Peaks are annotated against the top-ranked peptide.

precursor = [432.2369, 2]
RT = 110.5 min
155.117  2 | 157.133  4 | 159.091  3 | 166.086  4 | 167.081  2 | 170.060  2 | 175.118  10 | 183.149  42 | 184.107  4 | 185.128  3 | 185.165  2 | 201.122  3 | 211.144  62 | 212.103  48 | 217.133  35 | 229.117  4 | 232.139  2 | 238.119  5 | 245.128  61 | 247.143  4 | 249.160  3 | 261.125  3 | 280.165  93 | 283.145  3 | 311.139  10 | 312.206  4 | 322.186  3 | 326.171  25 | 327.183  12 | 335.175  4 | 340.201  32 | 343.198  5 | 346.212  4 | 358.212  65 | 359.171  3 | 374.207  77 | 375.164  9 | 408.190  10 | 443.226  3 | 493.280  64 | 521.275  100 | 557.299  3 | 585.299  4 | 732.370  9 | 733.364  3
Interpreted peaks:
mz,ion
343.198,y3
245.128,b2
358.212,b3
521.275,b4
732.370,b6
229.117,y2-NH3
326.171,y3-NH3
340.201,b3-H2O
217.133,a2
493.280,a4
374.207,PIY internal
375.164,YPN internal
585.299,PIYPN internal
Candidate peptides: {"FPIYPNL": "highly likely, 90%"}
Modifications: none | Monoisotopic mass: 862.4589 Da | Explained intensity: 57% | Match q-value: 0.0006 | Protein: Serine hydroxymethyltransferase (glyA1, Q5LPA8) | Location: 425-431 | Organism: Ruegeria pomeroyi | Neutral mass: 862.459 Da | Stretches of unproven order: F1-P2, P5-N6

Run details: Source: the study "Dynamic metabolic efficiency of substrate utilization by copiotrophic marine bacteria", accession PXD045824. Species listed for the study: Alteromonas macleodii and Ruegeria pomeroyi DSS-3. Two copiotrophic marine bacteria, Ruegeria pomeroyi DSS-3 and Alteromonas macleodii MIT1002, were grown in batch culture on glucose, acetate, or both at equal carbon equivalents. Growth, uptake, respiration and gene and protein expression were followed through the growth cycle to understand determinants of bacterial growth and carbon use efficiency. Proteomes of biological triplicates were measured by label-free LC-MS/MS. The sample: strain: DSS-3; material: cells; medium: acetate. Proteolytic enzyme: trypsin. Acquired on Orbitrap Fusion.